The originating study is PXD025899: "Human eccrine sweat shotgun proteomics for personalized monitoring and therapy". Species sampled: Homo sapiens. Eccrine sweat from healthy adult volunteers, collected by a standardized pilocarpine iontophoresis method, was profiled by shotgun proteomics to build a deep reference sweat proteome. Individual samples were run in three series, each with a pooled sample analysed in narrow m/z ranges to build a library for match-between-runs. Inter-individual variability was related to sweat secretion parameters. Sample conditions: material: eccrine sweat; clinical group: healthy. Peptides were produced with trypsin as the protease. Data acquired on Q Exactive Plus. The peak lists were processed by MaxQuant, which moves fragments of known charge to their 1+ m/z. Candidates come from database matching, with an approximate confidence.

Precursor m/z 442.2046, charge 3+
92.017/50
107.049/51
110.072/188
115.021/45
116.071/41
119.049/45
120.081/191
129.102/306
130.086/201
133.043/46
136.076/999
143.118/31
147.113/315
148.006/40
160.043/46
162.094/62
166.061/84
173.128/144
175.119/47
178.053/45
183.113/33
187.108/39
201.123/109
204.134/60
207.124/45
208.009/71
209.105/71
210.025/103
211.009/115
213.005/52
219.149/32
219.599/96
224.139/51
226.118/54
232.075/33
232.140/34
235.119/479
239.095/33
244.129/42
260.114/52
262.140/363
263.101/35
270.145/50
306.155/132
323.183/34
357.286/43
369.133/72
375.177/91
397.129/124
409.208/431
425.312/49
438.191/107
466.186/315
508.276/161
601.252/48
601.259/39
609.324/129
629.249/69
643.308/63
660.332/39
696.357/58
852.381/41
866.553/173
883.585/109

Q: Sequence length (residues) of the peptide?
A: 11 residues in total.

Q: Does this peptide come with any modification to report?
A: Yes, the peptide carries carbamidomethylation on C4.

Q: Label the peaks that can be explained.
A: 147.113 (y1), 262.140 (y2), 409.208 (y3), 508.276 (y4), 609.324 (y5), 696.357 (y6), 235.119 (b2), 306.155 (b3), 466.186 (b4), 629.249 (b5), 129.102 (y1-H2O), 130.086 (y1-NH3), 244.129 (y2-H2O), 207.124 (a2), 438.191 (a4), 601.252 (a5), 173.128 (int(TV-CO)), 183.113 (int(TV-H2O)), 201.123 (int(TV)), 209.105 (int(HA)), 232.075 (int(AC(+57.02))), 263.101 (int(FD)), 369.133 (int(HAC(+57.02))), 110.072 (imm. H), 120.081 (imm. F), 133.043 (imm. C(cam)), 136.076 (imm. Y)

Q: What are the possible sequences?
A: PHAC(+57.02)YSTVFDK
Confidence: 0.99

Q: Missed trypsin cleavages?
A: No.

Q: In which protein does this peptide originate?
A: Albumin (ALB, P02769, Bos taurus), residues 389 to 399.

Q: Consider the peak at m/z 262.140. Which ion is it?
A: Peak at m/z 262.140, assigned y2: the last 2 residues (DK), charge 1+.